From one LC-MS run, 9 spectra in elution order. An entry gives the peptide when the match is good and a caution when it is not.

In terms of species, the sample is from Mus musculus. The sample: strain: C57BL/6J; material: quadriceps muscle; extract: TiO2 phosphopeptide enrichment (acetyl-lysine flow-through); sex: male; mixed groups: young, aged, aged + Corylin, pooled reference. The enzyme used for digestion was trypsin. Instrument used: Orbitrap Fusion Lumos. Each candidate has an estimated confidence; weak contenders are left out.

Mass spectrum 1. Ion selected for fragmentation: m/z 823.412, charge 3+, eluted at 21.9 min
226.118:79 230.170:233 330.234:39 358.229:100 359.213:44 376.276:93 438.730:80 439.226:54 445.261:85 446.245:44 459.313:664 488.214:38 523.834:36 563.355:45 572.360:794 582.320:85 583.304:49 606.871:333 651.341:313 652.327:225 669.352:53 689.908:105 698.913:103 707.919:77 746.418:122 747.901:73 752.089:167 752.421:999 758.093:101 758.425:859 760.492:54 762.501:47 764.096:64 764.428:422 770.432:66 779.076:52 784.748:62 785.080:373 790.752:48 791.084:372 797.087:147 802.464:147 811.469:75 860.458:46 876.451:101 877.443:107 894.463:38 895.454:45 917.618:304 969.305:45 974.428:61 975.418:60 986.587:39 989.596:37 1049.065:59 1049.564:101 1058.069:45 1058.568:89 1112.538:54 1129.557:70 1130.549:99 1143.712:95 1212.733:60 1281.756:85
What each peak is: 376.276 y1 | 917.618 y4 | 459.313 y4++ | 523.834 y5++ | 1143.712 y6 | 572.360 y6++ | 747.901 y9++ | 860.458 y11++ | 358.229 b1 | 445.261 b2 | 582.320 b3 | 974.428 b6 | 563.355 y6-H2O++ | 1212.733 y7-H3PO4 | 606.871 y7-H3PO4++ | 698.913 y9-H3PO4++ | 811.469 y11-H3PO4++ | 651.341 b4-H3PO4 | 876.451 b6-H3PO4 | 438.730 b6-H3PO4++ | 330.234 a1 | 790.752 precursor-H3PO4+++ | 230.170 whole tag
Possible sequences:
* [TMT6plex]-QSHS[Phospho]PQPSS[Phospho]PEPSK[TMT6plex]K[TMT6plex] | 98%
Matched intensity: 40%
Observed mass: 2467.214 Da

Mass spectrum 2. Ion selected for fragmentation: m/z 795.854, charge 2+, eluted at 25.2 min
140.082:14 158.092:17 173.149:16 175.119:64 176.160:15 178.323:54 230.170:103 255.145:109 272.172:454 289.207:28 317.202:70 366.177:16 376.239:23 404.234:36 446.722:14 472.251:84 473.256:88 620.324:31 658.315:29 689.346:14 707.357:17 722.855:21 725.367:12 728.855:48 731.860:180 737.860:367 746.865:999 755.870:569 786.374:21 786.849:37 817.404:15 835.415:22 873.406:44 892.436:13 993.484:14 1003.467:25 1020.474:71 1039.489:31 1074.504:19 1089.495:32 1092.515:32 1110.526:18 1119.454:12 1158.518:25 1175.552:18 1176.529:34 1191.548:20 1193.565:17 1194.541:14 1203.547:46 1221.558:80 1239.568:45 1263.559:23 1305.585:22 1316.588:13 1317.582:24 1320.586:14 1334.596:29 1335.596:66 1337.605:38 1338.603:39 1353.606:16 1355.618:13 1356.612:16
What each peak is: 175.119 y1 | 272.172 y2 | 472.251 y4 | 658.315 y6 | 786.374 y7 | 873.406 y8 | 1020.474 y9 | 317.202 b1 | 404.234 b2 | 1119.454 b8 | 158.092 y1-NH3 | 255.145 y2-NH3 | 1089.495 y10-H3PO4 | 1176.529 y11-H3PO4 | 473.256 b3-H3PO4 | 620.324 b4-H3PO4 | 707.357 b5-H3PO4 | 835.415 b6-H3PO4 | 892.436 b7-H3PO4 | 1092.515 b9-H3PO4 | 1221.558 b10-H3PO4 | 289.207 a1 | 376.239 a2 | 746.865 precursor-H3PO4++ | 786.849 precursor-H2O++ | 230.170 whole tag
Possible sequences:
* [TMT6plex]-SSS[Phospho]FSQGEAEPR | 98%
Matched intensity: 57%
Observed mass: 1589.693 Da

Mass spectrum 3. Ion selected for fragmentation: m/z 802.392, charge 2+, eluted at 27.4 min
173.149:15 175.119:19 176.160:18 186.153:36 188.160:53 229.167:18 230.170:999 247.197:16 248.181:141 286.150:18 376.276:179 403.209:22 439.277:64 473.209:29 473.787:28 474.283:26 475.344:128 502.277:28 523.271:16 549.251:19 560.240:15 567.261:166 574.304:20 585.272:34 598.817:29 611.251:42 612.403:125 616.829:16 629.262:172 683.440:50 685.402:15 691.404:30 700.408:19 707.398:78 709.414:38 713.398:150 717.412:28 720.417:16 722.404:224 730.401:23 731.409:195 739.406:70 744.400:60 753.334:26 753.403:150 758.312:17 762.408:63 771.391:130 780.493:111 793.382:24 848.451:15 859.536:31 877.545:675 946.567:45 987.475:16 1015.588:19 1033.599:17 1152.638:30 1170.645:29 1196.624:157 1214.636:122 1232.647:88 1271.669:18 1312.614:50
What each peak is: 376.276 y1 | 475.344 y2 | 612.403 y3 | 683.440 y4 | 780.493 y5 | 877.545 y6 | 439.277 y6++ | 946.567 y7-H3PO4 | 473.787 y7-H3PO4++ | 1033.599 y8-H3PO4 | 753.403 precursor-H3PO4++ | 793.382 precursor-H2O++ | 403.209 internal PPAH | 502.277 internal PPAHV | 230.170 whole tag
Possible sequences:
* [TMT6plex]-Y[Phospho]SS[Phospho]PPAHVK[TMT6plex] | 95%
Matched intensity: 50%
Observed mass: 1602.769 Da

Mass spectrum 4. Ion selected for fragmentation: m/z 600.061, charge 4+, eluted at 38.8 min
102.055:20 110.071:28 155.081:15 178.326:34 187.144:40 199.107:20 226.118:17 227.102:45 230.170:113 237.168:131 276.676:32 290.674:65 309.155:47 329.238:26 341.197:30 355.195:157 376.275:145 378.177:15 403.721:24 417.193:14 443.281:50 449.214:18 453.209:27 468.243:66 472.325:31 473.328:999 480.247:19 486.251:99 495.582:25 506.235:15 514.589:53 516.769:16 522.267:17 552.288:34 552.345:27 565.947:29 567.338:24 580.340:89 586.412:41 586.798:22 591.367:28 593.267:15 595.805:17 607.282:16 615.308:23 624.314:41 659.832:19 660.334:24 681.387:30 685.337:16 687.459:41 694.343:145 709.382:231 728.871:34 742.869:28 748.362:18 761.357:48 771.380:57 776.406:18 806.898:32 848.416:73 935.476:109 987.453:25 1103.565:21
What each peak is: 376.275 y1 | 473.328 y2 | 237.168 y2++ | 586.412 y3 | 687.459 y4 | 329.238 b1 | 443.281 b2 | 580.340 b3 | 290.674 b3++ | 709.382 b4 | 355.195 b4++ | 403.721 b5++ | 935.476 b6 | 468.243 b6++ | 516.769 b7++ | 1103.565 b8 | 552.288 b8++ | 595.805 b9++ | 624.314 b10++ | 659.832 b11++ | 586.798 b9-H2O++ | 615.308 b10-H2O++ | 694.343 b12-H3PO4++ | 742.869 b13-H3PO4++ | 771.380 b14-H3PO4++ | 806.898 b15-H3PO4++ | 552.345 a3 | 681.387 a4 | 155.081 internal PG | 199.107 internal EP-CO | 226.118 internal PGA | 227.102 internal EP | 102.055 Imm-E | 110.071 Imm-H | 230.170 whole tag | 660.334 b11++ isotope
Possible sequences:
* [TMT6plex]-VNHEPEPASGAS[Phospho]PGATIPK[TMT6plex] | 95%
Matched intensity: 78%
Observed mass: 2396.215 Da

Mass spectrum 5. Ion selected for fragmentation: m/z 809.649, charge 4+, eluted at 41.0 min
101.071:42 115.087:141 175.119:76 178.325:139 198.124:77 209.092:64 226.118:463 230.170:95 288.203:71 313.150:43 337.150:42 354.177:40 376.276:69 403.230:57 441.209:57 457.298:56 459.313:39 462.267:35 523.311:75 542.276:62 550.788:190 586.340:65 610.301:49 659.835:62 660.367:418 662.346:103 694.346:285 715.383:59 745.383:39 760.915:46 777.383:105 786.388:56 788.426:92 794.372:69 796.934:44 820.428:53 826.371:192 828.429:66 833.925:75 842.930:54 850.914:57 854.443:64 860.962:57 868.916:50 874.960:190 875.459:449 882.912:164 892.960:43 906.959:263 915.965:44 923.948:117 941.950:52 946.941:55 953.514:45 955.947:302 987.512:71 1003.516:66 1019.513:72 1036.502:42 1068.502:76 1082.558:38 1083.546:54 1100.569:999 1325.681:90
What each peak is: 175.119 y1 | 462.267 y4 | 660.367 y6 | 788.426 y7 | 875.459 y8 | 1003.516 y9 | 1100.569 y10 | 550.788 y10++ | 1325.681 y12 | 457.298 b2 | 586.340 b3 | 715.383 b4 | 610.301 b9++ | 659.835 b10++ | 955.947 b15++ | 1068.502 b17++ | 1082.558 y10-H2O | 1083.546 y10-NH3 | 542.276 y10-NH3++ | 694.346 b11-H3PO4++ | 786.388 b13-H3PO4++ | 826.371 b13-H2O++ | 842.930 b14-H3PO4++ | 882.912 b14-H2O++ | 906.959 b15-H3PO4++ | 946.941 b15-H2O++ | 1019.513 b17-H3PO4++ | 198.124 internal QP-CO | 226.118 internal QP | 313.150 internal PQS | 354.177 internal QPQ | 441.209 internal QPQS | 101.071 Imm-Q | 230.170 whole tag
Possible sequences:
* [TMT6plex]-NLEEGGSM[Oxidation]RVS[Phospho]PSIQPQPQSQPTSLSR | 98%
Matched intensity: 71%
Observed mass: 3234.567 Da

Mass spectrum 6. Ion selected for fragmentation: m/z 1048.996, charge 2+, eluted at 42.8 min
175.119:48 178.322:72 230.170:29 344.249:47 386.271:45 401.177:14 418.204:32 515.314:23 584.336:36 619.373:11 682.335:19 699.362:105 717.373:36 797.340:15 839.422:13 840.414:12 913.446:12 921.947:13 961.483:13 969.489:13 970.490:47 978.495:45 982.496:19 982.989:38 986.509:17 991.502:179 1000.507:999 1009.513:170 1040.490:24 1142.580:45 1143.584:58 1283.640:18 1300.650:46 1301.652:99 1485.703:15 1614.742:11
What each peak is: 175.119 y1 | 418.204 y3 | 1142.580 y11 | 1300.650 y13 | 386.271 b1 | 515.314 b2 | 797.340 b4 | 401.177 y3-NH3 | 970.490 y9-H2O | 584.336 b3-H3PO4 | 699.362 b4-H3PO4 | 1040.490 precursor-NH3++ | 230.170 whole tag | 1143.584 y11 isotope
Possible sequences:
* [TMT6plex]-RES[Phospho]DGTPGGLASLENER | 90%
Matched intensity: 23%
Observed mass: 2095.977 Da

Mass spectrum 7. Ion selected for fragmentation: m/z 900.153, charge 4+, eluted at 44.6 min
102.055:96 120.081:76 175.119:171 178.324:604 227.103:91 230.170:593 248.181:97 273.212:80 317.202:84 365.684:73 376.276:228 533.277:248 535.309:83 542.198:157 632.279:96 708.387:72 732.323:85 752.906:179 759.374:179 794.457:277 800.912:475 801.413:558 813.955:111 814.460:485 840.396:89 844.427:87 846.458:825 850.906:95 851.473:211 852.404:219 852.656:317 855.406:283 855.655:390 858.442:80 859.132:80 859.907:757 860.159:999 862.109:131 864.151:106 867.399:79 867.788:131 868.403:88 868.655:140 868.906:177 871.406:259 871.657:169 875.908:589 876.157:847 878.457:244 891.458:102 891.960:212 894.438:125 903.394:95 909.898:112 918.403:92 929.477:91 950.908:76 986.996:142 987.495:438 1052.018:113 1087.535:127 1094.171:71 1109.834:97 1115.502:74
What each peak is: 175.119 y1 | 317.202 b1 | 533.277 b3 | 759.374 b5 | 858.442 b6 | 800.912 b12++ | 844.427 b13++ | 929.477 b15++ | 986.996 b16++ | 987.495 b7-H2O | 891.960 b14-H2O++ | 102.055 Imm-E | 120.081 Imm-F | 230.170 whole tag | 801.413 b12++ isotope
Possible sequences:
* [TMT6plex]-SSEPEVFVRPQDSIGDEASEEM[Oxidation]SSSSSS[Phospho]RR | 15%
* [TMT6plex]-SSEPEVFVRPQDSIGDEASEEM[Oxidation]SSSSS[Phospho]SRR | 15%
* [TMT6plex]-SSEPEVFVRPQDSIGDEAS[Phospho]EEM[Oxidation]SSSSSSRR | 10%
* [TMT6plex]-SSEPEVFVRPQDSIGDEASEEM[Oxidation]SSS[Phospho]SSSRR | 10%
Observed mass: 3596.583 Da

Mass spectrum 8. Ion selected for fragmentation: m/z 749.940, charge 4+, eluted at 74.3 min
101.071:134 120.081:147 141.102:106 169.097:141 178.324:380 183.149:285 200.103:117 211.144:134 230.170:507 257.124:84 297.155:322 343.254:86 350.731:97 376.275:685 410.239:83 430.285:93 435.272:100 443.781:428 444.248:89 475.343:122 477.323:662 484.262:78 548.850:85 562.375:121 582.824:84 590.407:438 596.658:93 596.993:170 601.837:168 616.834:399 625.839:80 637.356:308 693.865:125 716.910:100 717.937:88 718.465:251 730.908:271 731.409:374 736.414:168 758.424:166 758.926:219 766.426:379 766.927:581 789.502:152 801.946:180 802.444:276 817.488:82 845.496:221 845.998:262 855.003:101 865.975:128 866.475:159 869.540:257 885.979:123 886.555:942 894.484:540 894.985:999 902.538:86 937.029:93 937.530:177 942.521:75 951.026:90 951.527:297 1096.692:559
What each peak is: 376.275 y1 | 477.323 y2 | 590.407 y3 | 718.465 y4 | 789.502 y5 | 886.555 y6 | 443.781 y6++ | 1096.692 y8 | 548.850 y8++ | 343.254 b1 | 430.285 b2 | 484.262 b6++ | 625.839 b9++ | 730.908 b11++ | 766.426 b12++ | 801.946 b13++ | 865.975 b14++ | 894.484 b15++ | 951.026 b16++ | 350.731 y4-H2O++ | 869.540 b6-H3PO4 | 435.272 b6-H3PO4++ | 616.834 b9-H2O++ | 845.496 b15-H3PO4++ | 942.521 b16-NH3++ | 141.102 internal PA-CO | 169.097 internal PA | 183.149 internal PL-CO | 200.103 internal AQ | 211.144 internal PL | 257.124 internal AQG | 297.155 internal PAQ | 410.239 internal LPAQ | 101.071 Imm-Q | 230.170 whole tag | 731.409 b11++ isotope | 766.927 b12++ isotope | 802.444 b13++ isotope | 845.998 b15-H3PO4++ isotope | 866.475 b14++ isotope | 894.985 b15++ isotope
Possible sequences:
* [TMT6plex]-LSLTRS[Phospho]PVSPLAAQGIPLPAQLTK[TMT6plex] | 60%
* [TMT6plex]-LSLT[Phospho]RSPVSPLAAQGIPLPAQLTK[TMT6plex] | 30%
Observed mass: 2995.731 Da

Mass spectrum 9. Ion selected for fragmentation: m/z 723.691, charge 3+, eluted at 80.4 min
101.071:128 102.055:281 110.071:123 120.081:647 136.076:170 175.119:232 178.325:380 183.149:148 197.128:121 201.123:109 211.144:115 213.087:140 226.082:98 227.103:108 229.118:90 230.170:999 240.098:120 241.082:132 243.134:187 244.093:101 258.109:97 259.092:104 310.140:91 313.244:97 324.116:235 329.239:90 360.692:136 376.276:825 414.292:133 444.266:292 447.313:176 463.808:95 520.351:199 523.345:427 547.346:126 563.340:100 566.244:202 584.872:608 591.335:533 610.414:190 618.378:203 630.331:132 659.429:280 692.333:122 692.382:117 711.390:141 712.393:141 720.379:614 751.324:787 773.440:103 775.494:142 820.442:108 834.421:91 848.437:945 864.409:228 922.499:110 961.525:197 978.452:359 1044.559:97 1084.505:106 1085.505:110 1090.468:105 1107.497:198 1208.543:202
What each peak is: 175.119 y1 | 324.116 y2 | 566.244 y4 | 751.324 y6 | 864.409 y7 | 978.452 y8 | 1107.497 y9 | 1208.543 y10 | 329.239 b1 | 444.266 b2 | 591.335 b3 | 720.379 b4 | 848.437 b5 | 961.525 b6 | 1090.468 y9-NH3 | 1044.559 b7-H2O | 563.340 a3 | 692.382 a4 | 820.442 a5 | 226.082 internal EN-H2O | 240.098 internal EQ-H2O | 243.134 internal LE | 244.093 internal EN | 258.109 internal EQ | 101.071 Imm-Q | 102.055 Imm-E | 120.081 Imm-F | 230.170 whole tag
Possible sequences:
* [TMT6plex]-VDFEQLTENLGQLEC[Methylthio]R | 99%
Matched intensity: 56%
Observed mass: 2168.051 Da